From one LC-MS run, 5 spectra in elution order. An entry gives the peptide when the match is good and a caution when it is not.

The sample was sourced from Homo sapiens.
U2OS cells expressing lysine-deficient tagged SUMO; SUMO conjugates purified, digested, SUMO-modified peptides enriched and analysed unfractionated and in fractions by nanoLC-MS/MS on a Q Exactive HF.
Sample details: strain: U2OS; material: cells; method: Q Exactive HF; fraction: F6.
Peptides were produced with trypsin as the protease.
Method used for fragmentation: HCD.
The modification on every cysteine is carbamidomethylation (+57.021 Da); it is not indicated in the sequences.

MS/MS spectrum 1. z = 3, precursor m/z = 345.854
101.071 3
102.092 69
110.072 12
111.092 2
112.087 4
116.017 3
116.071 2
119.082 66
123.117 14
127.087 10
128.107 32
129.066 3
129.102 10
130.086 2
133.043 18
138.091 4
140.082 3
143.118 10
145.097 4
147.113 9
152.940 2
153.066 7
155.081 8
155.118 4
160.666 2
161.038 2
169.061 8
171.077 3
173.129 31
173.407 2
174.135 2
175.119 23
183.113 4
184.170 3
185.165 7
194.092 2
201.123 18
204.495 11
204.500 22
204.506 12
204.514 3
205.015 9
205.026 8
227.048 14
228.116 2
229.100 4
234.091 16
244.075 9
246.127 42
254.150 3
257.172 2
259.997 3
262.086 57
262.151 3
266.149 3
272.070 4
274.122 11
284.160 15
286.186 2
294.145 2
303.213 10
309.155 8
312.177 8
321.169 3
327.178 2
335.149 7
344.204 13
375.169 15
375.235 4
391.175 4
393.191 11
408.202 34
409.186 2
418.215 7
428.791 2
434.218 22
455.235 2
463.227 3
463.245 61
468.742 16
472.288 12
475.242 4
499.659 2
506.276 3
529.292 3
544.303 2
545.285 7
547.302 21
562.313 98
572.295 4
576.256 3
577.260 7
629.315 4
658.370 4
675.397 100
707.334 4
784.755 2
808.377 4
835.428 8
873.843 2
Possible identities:
1. VTCLVCRK, 99%
Mods: only the fixed ones
Chemical formula: C42H78N14O12S2
Intensity explained: 36%
Precursor neutral mass: 1034.540 Da
Assignments:
m/z 112.087: immonium R-NH3
m/z 129.102: y(1)-H2O
m/z 130.086: y(1)-NH3
m/z 133.043: immonium C(cam)
m/z 147.113: y(1)
m/z 173.129: a(2)
m/z 183.113: b(2)-H2O
m/z 201.123: b(2)
m/z 286.186: y(2)-NH3
m/z 303.213: y(2)
m/z 375.169: internal TCL
m/z 418.215: y(6)^2
m/z 463.245: y(3)
m/z 468.742: y(7)^2
m/z 529.292: internal LVCR
m/z 544.303: y(4)-H2O
m/z 545.285: y(4)-NH3
m/z 562.313: y(4)
m/z 658.370: y(5)-NH3
m/z 675.397: y(5)
m/z 835.428: y(6)

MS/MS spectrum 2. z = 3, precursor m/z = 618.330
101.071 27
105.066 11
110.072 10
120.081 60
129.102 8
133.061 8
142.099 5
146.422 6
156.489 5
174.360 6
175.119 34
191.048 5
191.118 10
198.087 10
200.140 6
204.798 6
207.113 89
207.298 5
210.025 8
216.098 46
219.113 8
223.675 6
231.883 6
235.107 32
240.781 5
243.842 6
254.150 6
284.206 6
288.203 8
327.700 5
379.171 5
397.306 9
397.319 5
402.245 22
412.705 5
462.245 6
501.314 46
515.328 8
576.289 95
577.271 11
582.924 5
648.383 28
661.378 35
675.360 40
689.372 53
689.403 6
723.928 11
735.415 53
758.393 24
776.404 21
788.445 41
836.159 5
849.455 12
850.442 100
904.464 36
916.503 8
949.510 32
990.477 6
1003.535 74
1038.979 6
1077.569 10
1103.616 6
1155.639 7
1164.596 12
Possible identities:
1. RFGTNISQVN[Deamidated]SFVNLR, 99%
Mods: deamidation on N10
Chemical formula: C81H129N25O25
Intensity explained: 74%
Precursor neutral mass: 1851.968 Da
Assignments:
m/z 101.071: immonium Q
m/z 120.081: immonium F
m/z 175.119: y(1)
m/z 198.087: internal TN-H2O
m/z 207.113: internal SF-CO
m/z 216.098: internal TN
m/z 235.107: internal SF
m/z 288.203: y(2)
m/z 402.245: y(3)
m/z 462.245: b(4)
m/z 501.314: y(4)
m/z 576.289: b(5)
m/z 648.383: y(5)
m/z 661.378: a(6)
m/z 689.372: b(6)
m/z 735.415: y(6)
m/z 758.393: b(7)-H2O
m/z 776.404: b(7)
m/z 850.442: y(7)
m/z 904.464: b(8)
m/z 949.510: y(8)
m/z 1003.535: b(9)
m/z 1077.569: y(9)
m/z 1164.596: y(10)

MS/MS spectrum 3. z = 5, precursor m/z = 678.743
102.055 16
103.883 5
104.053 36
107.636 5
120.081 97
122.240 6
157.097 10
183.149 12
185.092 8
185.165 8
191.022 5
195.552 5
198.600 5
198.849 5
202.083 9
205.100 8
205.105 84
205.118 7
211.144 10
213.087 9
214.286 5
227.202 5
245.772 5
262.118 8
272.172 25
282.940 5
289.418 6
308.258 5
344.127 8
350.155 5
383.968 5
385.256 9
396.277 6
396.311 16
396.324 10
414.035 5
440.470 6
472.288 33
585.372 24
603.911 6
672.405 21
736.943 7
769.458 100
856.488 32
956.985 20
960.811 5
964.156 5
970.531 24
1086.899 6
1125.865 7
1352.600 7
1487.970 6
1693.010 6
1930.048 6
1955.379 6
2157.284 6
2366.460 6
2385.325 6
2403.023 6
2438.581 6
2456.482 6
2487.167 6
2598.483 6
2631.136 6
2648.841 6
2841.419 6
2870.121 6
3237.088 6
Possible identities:
1. IPLPPHLCRPMPAQDTAM[Oxidation]ETFNSPSLSLPR, 50%
2. IPLPPHLCRPM[Oxidation]PAQDTAMETFNSPSLSLPR, 40%
Precursor neutral mass: 3388.679 Da
Assignments, taking the likeliest candidate:
m/z 102.055: immonium E
m/z 104.053: immonium M
m/z 120.081: immonium F
m/z 157.097: internal SP-CO
m/z 183.149: a(2)
m/z 185.092: internal SP
m/z 202.083: internal NS
m/z 211.144: b(2)
m/z 262.118: internal FN
m/z 272.172: y(2)
m/z 385.256: y(3)
m/z 472.288: y(4)
m/z 585.372: y(5)
m/z 672.405: y(6)
m/z 769.458: y(7)
m/z 856.488: y(8)
m/z 970.531: y(9)

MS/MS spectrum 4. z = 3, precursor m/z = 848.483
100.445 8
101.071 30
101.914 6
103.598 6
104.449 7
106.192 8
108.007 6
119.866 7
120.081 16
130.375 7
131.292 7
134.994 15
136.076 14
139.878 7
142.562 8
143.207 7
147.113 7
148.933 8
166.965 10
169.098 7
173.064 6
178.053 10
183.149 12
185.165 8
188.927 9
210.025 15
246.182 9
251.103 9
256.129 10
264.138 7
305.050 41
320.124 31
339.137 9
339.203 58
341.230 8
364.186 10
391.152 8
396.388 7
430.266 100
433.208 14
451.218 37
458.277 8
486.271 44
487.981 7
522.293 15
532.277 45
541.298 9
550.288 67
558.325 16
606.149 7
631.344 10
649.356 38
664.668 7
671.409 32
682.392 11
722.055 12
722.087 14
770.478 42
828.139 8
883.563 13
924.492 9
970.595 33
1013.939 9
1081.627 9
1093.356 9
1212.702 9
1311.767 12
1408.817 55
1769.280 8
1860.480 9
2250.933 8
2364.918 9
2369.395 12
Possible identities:
1. VSSYLVPIQFPVNQSLVLQPSVK at M+1, 90%
Mods: none
Chemical formula: C119H192N28O33
Intensity explained: 64%
Precursor neutral mass: 2542.427 Da (M+1 peak)
Assignments:
m/z 101.071: immonium Q
m/z 120.081: immonium F
m/z 136.076: immonium Y
m/z 147.113: y(1)
m/z 169.098: b(2)-H2O
m/z 246.182: y(2)
m/z 251.103: internal SY
m/z 256.129: b(3)-H2O
m/z 339.203: internal PIQ
m/z 364.186: internal SYL
m/z 430.266: y(4)
m/z 451.218: internal SSYL
m/z 486.271: internal PIQF
m/z 522.293: a(5)
m/z 532.277: b(5)-H2O
m/z 541.298: y(5)-NH3
m/z 550.288: b(5)
m/z 558.325: y(5)
m/z 631.344: b(6)-H2O
m/z 649.356: b(6)
m/z 671.409: y(6)
m/z 682.392: internal PIQFPV
m/z 770.478: y(7)
m/z 883.563: y(8)
m/z 970.595: y(9)
m/z 1081.627: y(10)-NH3
m/z 1212.702: y(11)
m/z 1311.767: y(12)
m/z 1408.817: y(13)

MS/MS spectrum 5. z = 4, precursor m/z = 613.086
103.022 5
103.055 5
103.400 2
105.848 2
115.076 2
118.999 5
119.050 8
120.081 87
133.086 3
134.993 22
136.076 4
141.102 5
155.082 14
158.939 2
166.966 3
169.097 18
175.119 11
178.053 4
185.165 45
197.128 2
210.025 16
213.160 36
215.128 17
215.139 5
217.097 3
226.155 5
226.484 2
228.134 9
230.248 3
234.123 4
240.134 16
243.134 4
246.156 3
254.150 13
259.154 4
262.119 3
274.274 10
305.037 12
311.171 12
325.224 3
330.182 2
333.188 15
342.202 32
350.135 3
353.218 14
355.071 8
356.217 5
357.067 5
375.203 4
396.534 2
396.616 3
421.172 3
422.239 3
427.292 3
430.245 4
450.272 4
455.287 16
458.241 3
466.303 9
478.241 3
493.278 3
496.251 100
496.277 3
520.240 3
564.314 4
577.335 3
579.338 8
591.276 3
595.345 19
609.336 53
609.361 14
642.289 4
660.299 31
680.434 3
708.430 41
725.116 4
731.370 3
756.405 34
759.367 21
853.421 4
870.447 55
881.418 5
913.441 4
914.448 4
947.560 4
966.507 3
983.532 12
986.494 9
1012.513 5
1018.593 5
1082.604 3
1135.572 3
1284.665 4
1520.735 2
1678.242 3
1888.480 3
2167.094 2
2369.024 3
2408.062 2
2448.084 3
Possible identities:
1. VLELPGVPAAAFSDVLNFIYSAR, 99%
Mods: none
Chemical formula: C115H177N27O32
Intensity explained: 68%
Precursor neutral mass: 2448.315 Da
Assignments:
m/z 120.081: immonium F
m/z 136.076: immonium Y
m/z 141.102: internal PA-CO
m/z 155.082: internal PG
m/z 169.097: internal PA
m/z 175.119: y(1)
m/z 185.165: a(2)
m/z 197.128: internal VP
m/z 213.160: b(2)
m/z 215.139: internal LE-CO
m/z 228.134: internal LN
m/z 234.123: internal NF-CO
m/z 240.134: internal PAA
m/z 243.134: internal LE
m/z 246.156: y(2)
m/z 254.150: internal PGV
m/z 262.119: internal NF
m/z 311.171: internal PAAA
m/z 333.188: y(3)
m/z 342.202: b(3)
m/z 350.135: internal FSD
m/z 356.217: internal LEL
m/z 375.203: internal LNF
m/z 421.172: internal AFSD
m/z 422.239: internal PGVPA
m/z 427.292: a(4)
m/z 455.287: b(4)
m/z 458.241: internal PAAAF
m/z 478.241: y(4)-H2O
m/z 493.278: internal PGVPAA
m/z 496.251: y(4)
m/z 609.336: y(5)
m/z 609.361: b(6)
m/z 680.434: a(7)
m/z 708.430: b(7)
m/z 756.405: y(6)
m/z 853.421: y(7)-NH3
m/z 870.447: y(7)
m/z 947.560: b(10)
m/z 966.507: y(8)-NH3
m/z 983.532: y(8)
m/z 1018.593: b(11)
m/z 1082.604: y(9)
m/z 1284.665: y(11)